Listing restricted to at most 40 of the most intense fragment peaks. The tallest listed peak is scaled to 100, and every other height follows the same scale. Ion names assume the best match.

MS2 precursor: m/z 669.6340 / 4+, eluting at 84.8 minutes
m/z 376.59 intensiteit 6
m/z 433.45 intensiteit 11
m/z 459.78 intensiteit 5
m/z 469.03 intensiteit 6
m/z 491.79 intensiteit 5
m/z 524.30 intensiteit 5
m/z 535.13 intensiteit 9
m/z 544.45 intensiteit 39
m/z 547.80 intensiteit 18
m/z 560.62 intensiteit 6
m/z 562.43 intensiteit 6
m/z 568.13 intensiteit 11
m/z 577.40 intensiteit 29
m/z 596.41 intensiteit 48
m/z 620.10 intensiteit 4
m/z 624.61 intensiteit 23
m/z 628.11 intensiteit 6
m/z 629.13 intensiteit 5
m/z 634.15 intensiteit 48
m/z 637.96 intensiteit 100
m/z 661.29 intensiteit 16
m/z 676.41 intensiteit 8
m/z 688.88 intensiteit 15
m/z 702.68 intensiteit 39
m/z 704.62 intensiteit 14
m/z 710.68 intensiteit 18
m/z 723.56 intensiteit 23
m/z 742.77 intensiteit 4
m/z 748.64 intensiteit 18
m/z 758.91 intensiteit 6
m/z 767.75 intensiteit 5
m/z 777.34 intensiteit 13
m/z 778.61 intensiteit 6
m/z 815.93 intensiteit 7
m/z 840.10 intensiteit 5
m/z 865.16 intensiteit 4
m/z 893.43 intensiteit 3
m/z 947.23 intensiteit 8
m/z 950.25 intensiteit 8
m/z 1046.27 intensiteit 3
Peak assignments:
ion	m/z
b12 3+	596.41
b7 2+ or b13 3+	634.15
b10 3+	544.45
b8 2+	702.68
b11 3+	577.40
b16 3+	748.64
b15 3+	710.68
y5	777.34
y2	433.45
y4	676.41
b13 2+	950.25
b6 2+	560.62
b11 2+	865.16
Peptide call: [+229.1629]-K[+229.1629]LYGAQFHPEVGLTENGK[+229.1629], confident
Precursor mass error: +0.7 ppm
Cleavages seen: 9 of 17
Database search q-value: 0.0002
Protein match: GMP synthase [glutamine-hydrolyzing] (GMPS, P49915)
Position in protein: 183-200
Protein's organism: Homo sapiens
Observed mass: 2674.507 Da

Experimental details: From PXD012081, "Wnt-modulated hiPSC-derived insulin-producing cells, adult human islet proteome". The sample analysed here came from Homo sapiens. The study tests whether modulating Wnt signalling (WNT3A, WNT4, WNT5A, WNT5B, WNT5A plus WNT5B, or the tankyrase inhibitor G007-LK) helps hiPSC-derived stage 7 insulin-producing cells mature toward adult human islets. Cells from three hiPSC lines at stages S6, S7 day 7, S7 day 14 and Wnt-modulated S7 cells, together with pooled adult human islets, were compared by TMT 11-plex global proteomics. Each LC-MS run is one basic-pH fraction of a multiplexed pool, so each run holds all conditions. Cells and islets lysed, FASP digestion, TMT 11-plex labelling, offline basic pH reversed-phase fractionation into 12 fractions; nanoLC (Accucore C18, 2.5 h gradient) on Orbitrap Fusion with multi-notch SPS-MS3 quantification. The sample: run type: fraction series; material: hiPSC-derived pancreatic endocrine cells and adult pancreatic islets (mixed in TMT pool); extract: basic pH reversed-phase peptide fraction. Proteins were digested with trypsin. Spectra were acquired by CID fragmentation; the instrument was Orbitrap Fusion. The fragment scans are low resolution (about ±0.5 m/z).